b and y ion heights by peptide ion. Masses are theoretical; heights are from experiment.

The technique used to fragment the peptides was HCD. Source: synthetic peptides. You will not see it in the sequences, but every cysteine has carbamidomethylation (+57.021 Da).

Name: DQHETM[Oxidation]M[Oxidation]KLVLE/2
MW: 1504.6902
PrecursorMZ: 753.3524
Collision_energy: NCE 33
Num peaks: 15
148.060 47 y1
244.093 23 b2
261.145 85 y2
379.642 7 b6^2+
381.152 85 b3
510.194 47 b4
517.208 39 b8^2+
573.750 100 b9^2+
601.392 10 y5
611.242 30 b5
623.284 42 b10^2+
631.810 11 y10^2+
679.826 12 b11^2+
758.277 32 b6
905.313 38 b7

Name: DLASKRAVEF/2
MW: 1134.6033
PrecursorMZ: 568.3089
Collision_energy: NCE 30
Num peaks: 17
166.086 36 y1
229.118 91 b2
295.129 9 y2
300.155 27 b3
371.714 18 b7^2+
418.735 18 y7^2+
421.248 9 b8^2+
454.253 100 y8^2+
485.769 64 b9^2+
510.795 64 y9^2+
671.383 9 b6
742.421 36 b7
749.430 9 y6
836.462 64 y7
841.489 27 b8
907.500 91 y8
970.532 18 b9

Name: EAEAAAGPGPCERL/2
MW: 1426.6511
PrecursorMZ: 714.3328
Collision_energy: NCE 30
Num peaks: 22
132.102 9 y1
201.087 28 b2
288.203 5 y2
330.130 20 b3
401.167 11 b4
414.705 14 y7^2+
417.246 4 y3
443.216 10 y8^2+
472.204 14 b5
478.735 2 y9^2+
543.241 6 b6
577.276 4 y4
600.262 3 b7
674.329 8 y5
731.350 6 y6
754.337 2 b9
828.403 60 y7
885.425 100 y8
956.462 62 y9
1027.499 35 y10
1098.536 15 y11
1227.579 5 y12

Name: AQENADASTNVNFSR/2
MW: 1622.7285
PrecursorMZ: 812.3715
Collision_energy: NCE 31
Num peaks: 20
175.119 8 y1
200.103 70 b2
262.151 18 y2
329.146 20 b3
409.219 15 y3
443.188 9 b4
514.226 18 b5
523.262 37 y4
622.331 16 y5
629.253 5 b6
700.290 3 b7
736.374 26 y6
787.322 2 b8
837.421 40 y7
924.453 90 y8
995.490 82 y9
1110.517 100 y10
1181.555 47 y11
1295.597 46 y12
1424.640 46 y13

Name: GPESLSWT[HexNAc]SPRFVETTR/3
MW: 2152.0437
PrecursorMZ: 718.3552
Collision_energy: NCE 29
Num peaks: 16
155.081 28 b2
175.119 9 y1
284.124 23 b3
371.156 11 b4
377.214 13 y3
484.240 10 b5
503.277 4 y8^2+
546.793 11 y9^2+
571.272 2 b6
698.857 13 y10^2+
757.352 1 b7
791.897 27 y11^2+
835.413 100 y12^2+
891.955 29 y13^2+
935.471 46 y14^2+
999.992 20 y15^2+

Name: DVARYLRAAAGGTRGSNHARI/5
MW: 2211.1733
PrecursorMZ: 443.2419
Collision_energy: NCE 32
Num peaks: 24
132.102 2 y1
215.103 10 b2
248.653 41 y4^2+
288.203 16 y2
359.240 96 y3
375.867 2 y11^3+
377.701 4 y7^2+
399.546 6 y12^3+
437.748 12 b7^2+
442.241 4 b4
473.267 2 b8^2+
486.936 4 b14^3+
506.276 4 y9^2+
508.785 6 b9^2+
534.786 2 y10^2+
534.953 22 b16^3+
536.633 2 y16^3+
563.297 16 y11^2+
572.968 100 b17^3+
590.987 8 y17^3+
598.816 12 y12^2+
601.325 6 b12^2+
618.654 4 b18^3+
634.334 2 y13^2+

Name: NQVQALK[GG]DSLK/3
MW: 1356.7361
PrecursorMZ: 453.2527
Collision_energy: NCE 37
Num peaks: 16
147.113 70 y1
243.109 60 b2
260.197 17 y2
342.177 29 b3
347.229 54 y3
352.701 2 y5^2+
409.243 13 y6^2+
444.761 4 y7^2+
462.256 100 y4
470.236 6 b4
541.273 13 b5
654.357 3 b6
704.394 71 y5
817.478 25 y6
888.515 41 y7
1016.573 5 y8

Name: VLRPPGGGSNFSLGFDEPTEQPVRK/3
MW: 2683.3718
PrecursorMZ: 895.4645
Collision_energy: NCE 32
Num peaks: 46
147.113 6 y1
213.160 4 b2
303.214 10 y2
339.208 3 b7^2+
369.261 35 b3
466.314 2 b4
468.257 14 b10^2+
477.772 41 y8^2+
499.335 45 y4
541.791 29 b11^2+
542.293 21 y9^2+
585.307 30 b12^2+
599.807 4 y10^2+
620.388 3 b6
627.394 23 y5
641.849 9 b13^2+
670.359 22 b14^2+
673.341 9 y11^2+
677.409 3 b7
701.852 13 y12^2+
734.431 7 b8
743.894 6 b15^2+
756.436 11 y6
758.394 6 y13^2+
801.910 8 y14^2+
821.463 9 b9
857.484 11 y7
865.928 6 b17^2+
935.506 35 b10
954.537 100 y8
1029.500 2 b20^2+
1061.514 3 y20^2+
1082.574 12 b11
1083.579 41 y9
1158.566 10 y22^2+
1169.606 30 b12
1198.606 37 y10
1282.690 15 b13
1339.712 16 b14
1345.675 15 y11
1402.696 49 y12
1486.780 3 b15
1515.780 10 y13
1601.807 14 b16
1602.812 19 y14
1730.850 11 b17

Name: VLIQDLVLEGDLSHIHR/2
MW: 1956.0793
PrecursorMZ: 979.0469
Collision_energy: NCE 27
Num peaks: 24
175.119 25 y1
213.160 31 b2
312.178 31 y2
326.244 12 b3
425.262 19 y3
562.321 12 y4
569.329 38 b5
649.353 19 y5
682.413 31 b6
694.886 6 y12^2+
762.437 31 y6
781.482 25 b7
816.429 19 y14^2+
872.971 25 y15^2+
877.464 12 y7
894.566 6 b8
929.513 6 y16^2+
934.485 75 y8
1063.528 62 y9
1176.612 100 y10
1275.680 44 y11
1388.765 19 y12
1503.791 19 y13
1631.850 12 y14

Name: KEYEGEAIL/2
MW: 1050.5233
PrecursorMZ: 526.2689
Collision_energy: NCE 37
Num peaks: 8
132.102 92 y1
245.186 17 y2
258.145 15 b2
421.208 11 b3
607.272 19 b5
736.315 69 b6
807.352 100 b7
920.436 12 b8

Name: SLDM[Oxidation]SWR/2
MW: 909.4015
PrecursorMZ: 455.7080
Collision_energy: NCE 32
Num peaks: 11
175.119 33 y1
201.123 34 b2
298.136 2 y4^2+
316.150 10 b3
355.650 2 y5^2+
361.198 9 y2
412.192 5 y6^2+
448.230 28 y3
595.266 28 y4
710.293 100 y5
823.377 2 y6

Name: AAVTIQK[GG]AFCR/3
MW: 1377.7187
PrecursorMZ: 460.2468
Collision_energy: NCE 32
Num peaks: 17
143.081 43 b2
175.119 20 y1
242.150 21 b3
335.150 26 y2
343.198 14 b4
398.200 9 y5^2+
456.282 1 b5
462.229 19 y6^2+
482.218 64 y3
518.771 19 y7^2+
553.255 100 y4
569.295 13 y8^2+
618.830 4 y9^2+
795.393 62 y5
923.452 69 y6
1036.536 18 y7
1137.583 8 y8

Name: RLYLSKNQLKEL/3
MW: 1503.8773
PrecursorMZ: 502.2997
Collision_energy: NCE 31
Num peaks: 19
132.102 46 y1
261.145 15 y2
270.192 8 b2
372.716 8 y6^2+
389.239 38 y3
433.256 62 b3
436.764 8 y7^2+
438.259 38 b7^2+
480.280 8 y8^2+
546.340 85 b4
558.830 46 b9^2+
622.877 92 b10^2+
630.382 23 y5
633.372 100 b5
687.399 54 b11^2+
744.425 38 y6
761.467 46 b6
872.520 8 y7
959.552 8 y8